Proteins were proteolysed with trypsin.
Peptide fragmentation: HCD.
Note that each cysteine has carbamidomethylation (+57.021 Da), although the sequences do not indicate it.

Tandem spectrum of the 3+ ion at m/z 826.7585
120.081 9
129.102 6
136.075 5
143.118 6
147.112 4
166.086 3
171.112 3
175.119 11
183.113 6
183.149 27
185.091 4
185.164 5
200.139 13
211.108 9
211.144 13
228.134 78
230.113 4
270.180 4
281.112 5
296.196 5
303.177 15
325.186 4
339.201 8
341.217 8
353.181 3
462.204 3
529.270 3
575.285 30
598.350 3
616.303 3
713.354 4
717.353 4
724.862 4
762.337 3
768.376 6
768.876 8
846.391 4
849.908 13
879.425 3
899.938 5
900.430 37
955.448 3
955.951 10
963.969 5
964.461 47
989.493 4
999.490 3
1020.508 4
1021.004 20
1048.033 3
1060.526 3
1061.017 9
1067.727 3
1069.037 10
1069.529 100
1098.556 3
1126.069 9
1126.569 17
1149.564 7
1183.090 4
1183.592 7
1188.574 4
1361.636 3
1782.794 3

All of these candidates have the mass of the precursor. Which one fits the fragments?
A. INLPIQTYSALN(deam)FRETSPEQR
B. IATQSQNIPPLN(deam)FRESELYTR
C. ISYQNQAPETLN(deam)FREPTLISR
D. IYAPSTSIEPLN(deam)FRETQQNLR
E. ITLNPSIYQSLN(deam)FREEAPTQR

Chosen: A (INLPIQTYSALN(deam)FRETSPEQR). Matched b and y ions: 19 for A, 6 for B, 2 for C, 2 for D and 5 for E.

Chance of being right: 99%
Assigned peaks:
immonium F: 120.08
immonium Y: 136.08
y1: 175.12
LP-CO internal: 183.15
SP internal: 185.09
a2: 200.14
b2-NH3: 211.11
LP internal: 211.14
b2: 228.13
QT internal: 230.11
y2: 303.18
NLP internal: 325.19
PIQ internal: 339.20
b3: 341.22
y4: 529.27
y9²⁺: 575.29
y5: 616.30
y18³⁺: 713.35
y6: 717.35
y12²⁺: 724.86
y13²⁺: 768.38
y13²⁺ M+1: 768.88
y7: 846.39
y14²⁺: 849.91
y15²⁺: 900.43
y16-H2O²⁺: 955.45
y16-NH3²⁺: 955.95
y16²⁺: 964.46
y17²⁺: 1021.00
y18-H2O²⁺: 1060.53
y18-NH3²⁺: 1061.02
y18²⁺: 1069.53
y19²⁺: 1126.07
y19²⁺ M+1: 1126.57
y9: 1149.56
y20²⁺: 1183.09
y20²⁺ M+1: 1183.59